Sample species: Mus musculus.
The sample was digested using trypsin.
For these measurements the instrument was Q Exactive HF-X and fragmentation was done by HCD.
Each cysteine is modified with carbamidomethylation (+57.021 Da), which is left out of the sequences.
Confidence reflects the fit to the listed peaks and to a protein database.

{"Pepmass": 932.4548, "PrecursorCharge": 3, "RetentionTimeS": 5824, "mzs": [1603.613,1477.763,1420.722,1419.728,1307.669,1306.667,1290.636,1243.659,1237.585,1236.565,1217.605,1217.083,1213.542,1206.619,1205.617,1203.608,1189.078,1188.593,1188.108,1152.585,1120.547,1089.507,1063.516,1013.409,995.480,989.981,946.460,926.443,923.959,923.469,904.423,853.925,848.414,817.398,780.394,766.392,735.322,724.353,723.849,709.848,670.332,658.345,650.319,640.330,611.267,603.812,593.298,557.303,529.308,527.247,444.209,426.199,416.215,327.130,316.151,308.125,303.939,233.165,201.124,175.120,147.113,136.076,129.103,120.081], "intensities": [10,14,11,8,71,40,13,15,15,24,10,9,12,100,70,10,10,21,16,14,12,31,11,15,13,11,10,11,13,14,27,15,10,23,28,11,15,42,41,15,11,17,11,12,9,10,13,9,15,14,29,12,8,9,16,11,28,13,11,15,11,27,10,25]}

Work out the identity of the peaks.
imm(F) at 120.081, y1-H2O+ at 129.103, y1+ at 147.113, y2-NH3+ at 201.124, int. PDN at 327.130, y9-NH3++ at 444.209, b11++ at 593.298, b12++ at 650.319, b7+ at 670.332, b13++ at 723.849, b13++ iso1 at 724.353, b14++ at 780.394, b8+ at 817.398, b15++ at 853.925, y9+ at 904.423, precursor-H2O+++ at 926.443, b17++ at 946.460, b18++ at 989.981, y19++ at 1063.516, y11+ at 1089.507, y21++ at 1188.593, y22++ at 1217.083, y12+ at 1236.565, y23++ at 1290.636

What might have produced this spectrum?
SGAFGHLFRPDNFIFGQSGAGNNWAK (prob. 99%)
Likely also present: LSDAGITPLFLTSQEDR, charge 2, m/z 931.98; its peaks: y1+ at 175.120, b3+ at 316.151, b7+ at 658.345, y6+ at 735.322, y7+ at 848.414, y8+ at 995.480, y10+ at 1205.617, y11+ at 1306.667